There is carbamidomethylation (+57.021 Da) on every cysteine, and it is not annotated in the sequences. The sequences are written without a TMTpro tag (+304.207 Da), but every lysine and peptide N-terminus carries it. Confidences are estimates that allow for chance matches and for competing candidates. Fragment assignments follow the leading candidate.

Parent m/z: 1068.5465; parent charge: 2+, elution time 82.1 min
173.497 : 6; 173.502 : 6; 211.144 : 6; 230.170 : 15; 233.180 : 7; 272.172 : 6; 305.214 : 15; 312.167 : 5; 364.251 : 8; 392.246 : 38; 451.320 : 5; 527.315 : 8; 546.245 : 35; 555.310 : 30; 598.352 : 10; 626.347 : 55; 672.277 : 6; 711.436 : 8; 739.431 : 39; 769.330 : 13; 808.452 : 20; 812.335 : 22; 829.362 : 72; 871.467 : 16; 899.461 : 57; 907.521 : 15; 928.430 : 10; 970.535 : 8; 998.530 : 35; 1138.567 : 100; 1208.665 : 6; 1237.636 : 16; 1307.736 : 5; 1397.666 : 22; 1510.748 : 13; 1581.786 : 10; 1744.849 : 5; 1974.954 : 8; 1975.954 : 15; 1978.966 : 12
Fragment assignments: 272.172 y(2) +PR | 546.245 y(5) +GCG | 829.362 y(8) +PGE | 928.430 y(9) +V | 1138.567 y(11) +PL | 1237.636 y(12) +V | 1397.666 y(13) +C | 1510.748 y(14) +L | 1581.786 y(15) +A | 1744.849 y(16) +Y | 392.246 b(1) +S | 555.310 b(2) +Y | 626.347 b(3) +A | 739.431 b(4) +L | 899.461 b(5) +C | 998.530 b(6) +V | 1208.665 b(8) +PL | 1307.736 b(9) +V | 312.167 y(3)-17 | 812.335 y(8)-17 | 364.251 a(1) | 527.315 a(2) | 598.352 a(3) | 711.436 a(4) | 871.467 a(5) | 970.535 a(6) | 211.144 internal-PL | 305.214 cleaved tag
Suggested sequence: SYALCVPLVPGEGCGPR (confident, 99%)
PTMs: only the fixed ones | Formula: C87[13C]7H151N23[15N]2O27S2 | Error: -2.0 ppm | Share of listed intensity explained: 84% | Cleavages seen: 10 of 16 | Protein: UMP-CMP kinase 2, mitochondrial (Cmpk2, D3ZC63) | Position in protein: 72-88 | Precursor neutral mass: 2135.078 Da

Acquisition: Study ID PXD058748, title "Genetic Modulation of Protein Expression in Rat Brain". The material is from Rattus norvegicus. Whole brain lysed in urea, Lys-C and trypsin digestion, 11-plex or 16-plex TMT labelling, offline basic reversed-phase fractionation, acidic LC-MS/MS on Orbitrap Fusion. Sample details: material: whole brain. The protease used was trypsin. Acquired on Orbitrap Fusion with HCD.